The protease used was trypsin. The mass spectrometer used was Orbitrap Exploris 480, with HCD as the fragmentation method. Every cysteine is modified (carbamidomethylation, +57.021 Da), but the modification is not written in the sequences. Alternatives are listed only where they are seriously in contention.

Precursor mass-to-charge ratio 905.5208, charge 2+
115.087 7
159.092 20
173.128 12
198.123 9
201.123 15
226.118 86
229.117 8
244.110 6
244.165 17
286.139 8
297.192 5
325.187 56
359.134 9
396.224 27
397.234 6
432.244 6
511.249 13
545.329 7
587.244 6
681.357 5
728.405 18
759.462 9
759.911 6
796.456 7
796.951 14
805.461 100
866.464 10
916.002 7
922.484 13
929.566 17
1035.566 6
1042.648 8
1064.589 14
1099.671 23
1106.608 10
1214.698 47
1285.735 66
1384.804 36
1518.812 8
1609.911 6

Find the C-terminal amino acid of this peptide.
That is lysine (K).

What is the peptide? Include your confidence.
SIPQVAN(deam)GLGITILSTPK, probability 99%

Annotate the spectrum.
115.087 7 n/a
159.092 20 n/a
173.128 12 a2
198.123 9 int(PQ-CO)
201.123 15 b2
226.118 86 int(PQ)
229.117 8 n/a
244.110 6 n/a
244.165 17 y2
286.139 8 int(VAN(deam))
297.192 5 n/a
325.187 56 int(PQV)
359.134 9 n/a
396.224 27 int(PQVA)
397.234 6 n/a
432.244 6 y4
511.249 13 int(PQVAN(deam))
545.329 7 y5
587.244 6 n/a
681.357 5 n/a
728.405 18 n/a
759.462 9 y7
759.911 6 n/a
796.456 7 y16-H2O++
796.951 14 y16-NH3++
805.461 100 y16++
866.464 10 n/a
916.002 7 n/a
922.484 13 n/a
929.566 17 y9
1035.566 6 n/a
1042.648 8 y10
1064.589 14 n/a
1099.671 23 y11
1106.608 10 n/a
1214.698 47 y12
1285.735 66 y13
1384.804 36 y14
1518.812 8 n/a
1609.911 6 y16

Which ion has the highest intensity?
m/z 805.461 = y16++; the last 16 residues (PQVANGLGITILSTPK), charge 2+.

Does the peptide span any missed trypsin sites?
None present.